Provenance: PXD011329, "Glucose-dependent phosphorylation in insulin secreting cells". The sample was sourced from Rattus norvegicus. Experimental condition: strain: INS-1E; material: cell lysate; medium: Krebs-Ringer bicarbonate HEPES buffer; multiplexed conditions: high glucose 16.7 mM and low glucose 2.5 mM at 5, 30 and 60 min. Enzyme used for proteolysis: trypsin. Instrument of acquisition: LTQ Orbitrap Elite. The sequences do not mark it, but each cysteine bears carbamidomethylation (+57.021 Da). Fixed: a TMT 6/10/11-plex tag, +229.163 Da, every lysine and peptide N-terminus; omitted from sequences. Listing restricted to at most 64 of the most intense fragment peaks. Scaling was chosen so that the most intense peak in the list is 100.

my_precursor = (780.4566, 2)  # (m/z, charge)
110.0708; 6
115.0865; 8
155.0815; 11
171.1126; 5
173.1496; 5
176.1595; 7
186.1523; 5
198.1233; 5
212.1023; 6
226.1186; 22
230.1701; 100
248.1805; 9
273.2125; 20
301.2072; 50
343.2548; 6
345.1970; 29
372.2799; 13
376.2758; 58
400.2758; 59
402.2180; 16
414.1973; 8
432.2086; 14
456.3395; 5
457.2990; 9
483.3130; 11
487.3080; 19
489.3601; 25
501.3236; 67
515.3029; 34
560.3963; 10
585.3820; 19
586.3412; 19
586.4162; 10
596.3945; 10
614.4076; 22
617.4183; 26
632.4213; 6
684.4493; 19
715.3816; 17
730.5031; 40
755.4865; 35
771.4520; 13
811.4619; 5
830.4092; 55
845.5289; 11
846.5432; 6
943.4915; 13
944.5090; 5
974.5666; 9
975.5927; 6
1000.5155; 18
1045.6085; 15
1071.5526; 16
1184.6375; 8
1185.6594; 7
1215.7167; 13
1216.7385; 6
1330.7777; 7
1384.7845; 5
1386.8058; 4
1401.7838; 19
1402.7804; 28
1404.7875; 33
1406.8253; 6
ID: DGLAEDLGALK, 99%
PTMs: only the fixed ones
Formula: C63[13C]8H120N14[15N]2O22
Precursor mass error: +0.9 ppm
Measured neutral mass: 1558.899 Da
Residues the ladder does not order: none
Peak identities: whole tag 230.1701 | y1 376.2758 | b6 830.4092 | y5 730.5031 | b3 515.3029 | b1 345.1970 | y4 617.4183 | y2 489.3601 | a3 487.3080 | b4 586.3412 | b8 1000.5155 | b5 715.3816 | b9 1071.5526 | b2 402.2180 | y8 1045.6085 | p-H2O++ 771.4520 | y10 1215.7167 | b7 943.4915 | y6 845.5289 | y3 560.3963 | y7 974.5666 | b10 1184.6375